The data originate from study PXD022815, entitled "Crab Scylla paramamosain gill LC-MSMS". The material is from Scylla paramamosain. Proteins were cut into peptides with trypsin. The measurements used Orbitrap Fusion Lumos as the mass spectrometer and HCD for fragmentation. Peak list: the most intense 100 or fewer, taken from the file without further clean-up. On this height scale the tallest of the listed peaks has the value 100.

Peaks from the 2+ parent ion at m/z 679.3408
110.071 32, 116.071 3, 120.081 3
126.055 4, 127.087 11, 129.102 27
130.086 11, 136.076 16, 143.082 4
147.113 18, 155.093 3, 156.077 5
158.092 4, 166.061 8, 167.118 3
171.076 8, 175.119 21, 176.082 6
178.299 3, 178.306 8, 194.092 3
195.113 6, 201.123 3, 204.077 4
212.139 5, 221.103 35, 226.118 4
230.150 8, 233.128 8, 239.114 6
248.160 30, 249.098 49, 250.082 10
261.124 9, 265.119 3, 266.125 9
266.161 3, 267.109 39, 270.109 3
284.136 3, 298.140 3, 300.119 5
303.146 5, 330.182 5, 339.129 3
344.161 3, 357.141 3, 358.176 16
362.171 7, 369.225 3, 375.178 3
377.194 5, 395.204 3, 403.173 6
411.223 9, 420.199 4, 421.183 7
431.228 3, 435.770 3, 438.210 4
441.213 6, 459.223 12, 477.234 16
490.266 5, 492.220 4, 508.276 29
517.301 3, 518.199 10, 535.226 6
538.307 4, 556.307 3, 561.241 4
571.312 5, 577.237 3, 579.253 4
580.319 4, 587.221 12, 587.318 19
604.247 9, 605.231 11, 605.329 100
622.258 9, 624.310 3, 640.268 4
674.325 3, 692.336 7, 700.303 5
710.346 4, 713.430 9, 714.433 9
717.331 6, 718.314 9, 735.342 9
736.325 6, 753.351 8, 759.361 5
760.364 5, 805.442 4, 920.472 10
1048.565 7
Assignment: EHK[+43.0058]DSLPPYTK
Confidence in the match: strong, 90%
Elemental formula: C60H92N16O20; Monoisotopic mass: 1356.6674 Da; Cleavages seen: 9 of 10; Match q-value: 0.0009; Precursor neutral mass: 1356.667 Da
What each peak is: y1+ +K (147.11); y2+ +T (248.16); y3+ +Y (411.22); y4+ +P (508.28); y5+ +P (605.33); y7+ +SL (805.44); y8+ +D (920.47); b2+ +EH (267.11); b3+ +K[+43.0058] (438.21); b5+ +DS (640.27); b6+ +L (753.35); y1-H2O+ (129.10); y1-NH3+ (130.09); y2-H2O+ (230.15); y4-H2O+ (490.27); y5-H2O+ (587.32); b2-H2O+ (249.10); b3-H2O+ (420.20); b3-NH3+ (421.18); b4-H2O+ (535.23); b5-H2O+ (622.26); b6-H2O+ (735.34); b6-NH3+ (736.33); a2+ (239.11); internal PP-CO (167.12); internal PP (195.11); internal SL (201.12); internal PY-CO (233.13); internal PY (261.12); internal YT (265.12); internal PYT-H2O (344.16); internal PPY (358.18); internal PYT (362.17); internal PPYT (459.22); imm. H (110.07); imm. Y (136.08)